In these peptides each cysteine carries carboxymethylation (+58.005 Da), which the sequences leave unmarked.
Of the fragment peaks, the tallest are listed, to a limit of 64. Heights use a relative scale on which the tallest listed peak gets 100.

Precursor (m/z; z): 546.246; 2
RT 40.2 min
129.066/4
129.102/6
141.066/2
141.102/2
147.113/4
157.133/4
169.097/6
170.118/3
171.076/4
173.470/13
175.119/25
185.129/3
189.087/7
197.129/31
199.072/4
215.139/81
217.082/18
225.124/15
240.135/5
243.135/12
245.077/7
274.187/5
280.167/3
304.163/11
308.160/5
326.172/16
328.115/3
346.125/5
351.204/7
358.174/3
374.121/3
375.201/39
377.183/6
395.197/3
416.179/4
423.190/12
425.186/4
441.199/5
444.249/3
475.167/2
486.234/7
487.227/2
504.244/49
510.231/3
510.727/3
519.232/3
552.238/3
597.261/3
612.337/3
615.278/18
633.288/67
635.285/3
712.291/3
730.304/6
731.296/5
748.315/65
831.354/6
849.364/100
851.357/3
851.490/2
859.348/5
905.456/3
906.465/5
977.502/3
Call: ELTDEEAER [high]
Monoisotopic mass: 1090.4778 Da; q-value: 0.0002; Protein match: Nuclear migration protein nudC (NUDC, Q9Y266); Protein positions: 106-114; Neutral mass: 1090.477 Da
Peak identities: 175.119: y1, 304.163: y2, 375.201: y3, 504.244: y4, 633.288: y5, 748.315: y6, 849.364: y7, 425.186: y7^2+, 243.135: b2, 358.174: y3-NH3, 486.234: y4-H2O, 615.278: y5-H2O, 730.304: y6-H2O, 731.296: y6-NH3, 831.354: y7-H2O, 416.179: y7-H2O^2+, 225.124: b2-H2O, 326.172: b3-H2O, 441.199: b4-H2O, 215.139: a2, 189.087: internal TD-CO, 199.072: internal TD-H2O, 217.082: internal TD, 245.077: internal DE, 328.115: internal TDE-H2O, 346.125: internal TDE, 374.121: internal DEE, 475.167: internal TDEE

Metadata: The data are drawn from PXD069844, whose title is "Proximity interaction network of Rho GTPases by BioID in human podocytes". The origin of the sample is Homo sapiens. Sample details: material: immortalized podocytes, streptavidin pulldown; treatment: BioID bait Rac1; genotype: nucleotide-free mutant. Protease for the digest: trypsin. Mass spectrometer used: Orbitrap Fusion.